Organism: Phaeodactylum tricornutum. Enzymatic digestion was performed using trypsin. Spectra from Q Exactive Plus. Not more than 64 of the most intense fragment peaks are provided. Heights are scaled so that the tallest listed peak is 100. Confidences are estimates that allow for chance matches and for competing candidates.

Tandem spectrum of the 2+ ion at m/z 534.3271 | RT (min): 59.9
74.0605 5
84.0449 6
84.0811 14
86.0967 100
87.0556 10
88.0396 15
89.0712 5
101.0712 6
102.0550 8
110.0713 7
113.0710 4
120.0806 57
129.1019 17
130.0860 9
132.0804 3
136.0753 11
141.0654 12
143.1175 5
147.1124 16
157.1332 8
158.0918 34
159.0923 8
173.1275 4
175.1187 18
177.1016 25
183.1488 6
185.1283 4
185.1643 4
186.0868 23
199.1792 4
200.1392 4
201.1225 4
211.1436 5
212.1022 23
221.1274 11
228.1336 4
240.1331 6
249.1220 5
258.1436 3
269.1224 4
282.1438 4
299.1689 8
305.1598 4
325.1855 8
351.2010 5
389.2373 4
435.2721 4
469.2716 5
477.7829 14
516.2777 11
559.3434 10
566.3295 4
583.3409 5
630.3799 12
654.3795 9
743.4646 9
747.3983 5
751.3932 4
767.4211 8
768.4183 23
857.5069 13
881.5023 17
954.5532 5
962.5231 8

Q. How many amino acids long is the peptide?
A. 10 residues.

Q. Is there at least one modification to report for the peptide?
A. None to report.

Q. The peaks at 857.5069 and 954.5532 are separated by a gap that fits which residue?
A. Difference 97.0463, in line with proline (P) (residue mass 97.0528).

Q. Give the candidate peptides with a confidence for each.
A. IPNLAGLLEK, probability 99%

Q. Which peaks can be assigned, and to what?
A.
  84.0449 imm E-18
  84.0811 imm K-17
  86.0967 imm L/I
  87.0556 imm N
  102.0550 imm E
  129.1019 y(1)-18
  130.0860 y(1)-17
  147.1124 y(1)
  183.1488 a(2)
  211.1436 b(2)
  258.1436 y(2)-18
  299.1689 int. NLA
  325.1855 b(3)
  389.2373 y(3)
  469.2716 y(9)-17^2
  477.7829 y(9)^2
  559.3434 y(5)
  566.3295 b(6)
  630.3799 y(6)
  743.4646 y(7)
  857.5069 y(8)
  954.5532 y(9)